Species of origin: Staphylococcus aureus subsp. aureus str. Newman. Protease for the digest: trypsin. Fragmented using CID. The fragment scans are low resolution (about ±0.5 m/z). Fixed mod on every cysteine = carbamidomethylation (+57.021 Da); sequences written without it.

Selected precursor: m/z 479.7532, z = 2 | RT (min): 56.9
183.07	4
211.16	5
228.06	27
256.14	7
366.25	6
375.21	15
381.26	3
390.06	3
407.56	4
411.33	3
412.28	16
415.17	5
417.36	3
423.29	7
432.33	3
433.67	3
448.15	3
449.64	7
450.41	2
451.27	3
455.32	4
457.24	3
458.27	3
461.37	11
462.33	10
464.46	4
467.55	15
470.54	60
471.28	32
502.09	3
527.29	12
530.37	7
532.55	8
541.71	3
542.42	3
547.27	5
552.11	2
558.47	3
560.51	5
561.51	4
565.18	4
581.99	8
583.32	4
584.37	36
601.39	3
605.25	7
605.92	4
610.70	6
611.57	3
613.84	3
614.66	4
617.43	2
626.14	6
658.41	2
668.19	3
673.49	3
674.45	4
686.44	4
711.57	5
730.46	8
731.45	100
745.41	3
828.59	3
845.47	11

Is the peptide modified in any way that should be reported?
Yes. What should be reported: a heavy SILAC label on R9.

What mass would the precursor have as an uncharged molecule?
957.492 Da, where the mass equals 2 times (m/z − 1.00728).

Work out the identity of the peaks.
y2 256.14, y4 412.28, y5 527.29, y6 584.37, y7 731.45, y8 845.47, b2 228.06, b3 375.21, b4 432.33, b5 547.27, b2-NH3 211.16, b4-NH3 415.17, precursor-H2O²⁺ 470.54

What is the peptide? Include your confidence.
{"INFGDGVAR[+10.0083]": "near certain"}

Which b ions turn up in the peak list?
b2, b3, b4 and b5.

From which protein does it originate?
Iron uptake regulatory protein (NWMN_1406, A0A0H3KGM3), residues 75 to 83.

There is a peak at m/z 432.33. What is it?
Identity of m/z 432.33: b4 - the first 4 residues (INFG), charge 1+.

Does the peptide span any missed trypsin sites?
No missed cleavages.